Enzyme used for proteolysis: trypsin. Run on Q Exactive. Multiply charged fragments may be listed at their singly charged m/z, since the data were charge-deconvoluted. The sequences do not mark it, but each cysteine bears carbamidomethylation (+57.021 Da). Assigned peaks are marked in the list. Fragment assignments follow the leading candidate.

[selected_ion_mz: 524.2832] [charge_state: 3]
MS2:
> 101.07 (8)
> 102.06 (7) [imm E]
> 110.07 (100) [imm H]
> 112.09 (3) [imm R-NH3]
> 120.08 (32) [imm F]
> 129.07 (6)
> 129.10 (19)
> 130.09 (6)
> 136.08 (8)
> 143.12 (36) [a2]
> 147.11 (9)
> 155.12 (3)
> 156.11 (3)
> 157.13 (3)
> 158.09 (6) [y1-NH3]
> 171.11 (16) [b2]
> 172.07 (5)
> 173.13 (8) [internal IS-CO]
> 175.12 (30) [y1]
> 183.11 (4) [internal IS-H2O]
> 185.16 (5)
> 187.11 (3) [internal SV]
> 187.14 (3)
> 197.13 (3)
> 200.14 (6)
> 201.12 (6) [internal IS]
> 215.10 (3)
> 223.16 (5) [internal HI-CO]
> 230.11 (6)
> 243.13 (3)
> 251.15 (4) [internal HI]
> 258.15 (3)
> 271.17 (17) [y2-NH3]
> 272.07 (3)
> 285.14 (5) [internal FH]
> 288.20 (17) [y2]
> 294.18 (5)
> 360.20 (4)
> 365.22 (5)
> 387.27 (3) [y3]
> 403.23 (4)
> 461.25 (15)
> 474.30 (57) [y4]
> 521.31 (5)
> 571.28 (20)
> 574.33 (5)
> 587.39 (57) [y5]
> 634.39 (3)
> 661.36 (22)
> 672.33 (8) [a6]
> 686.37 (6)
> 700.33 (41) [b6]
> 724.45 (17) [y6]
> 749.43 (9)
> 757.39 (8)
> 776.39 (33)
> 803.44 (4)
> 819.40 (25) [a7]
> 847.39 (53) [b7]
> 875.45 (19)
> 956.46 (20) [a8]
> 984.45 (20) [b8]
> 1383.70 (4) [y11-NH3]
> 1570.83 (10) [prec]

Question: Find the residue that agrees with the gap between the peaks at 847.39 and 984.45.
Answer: Gap 137.06: histidine (H), residue mass 137.06.

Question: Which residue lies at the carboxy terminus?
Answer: Arginine [R].

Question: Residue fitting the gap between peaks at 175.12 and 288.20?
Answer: Difference 113.08, in line with leucine or isoleucine (L/I) (residue mass 113.08).

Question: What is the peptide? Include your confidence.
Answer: GLREDEFHISVIR - confident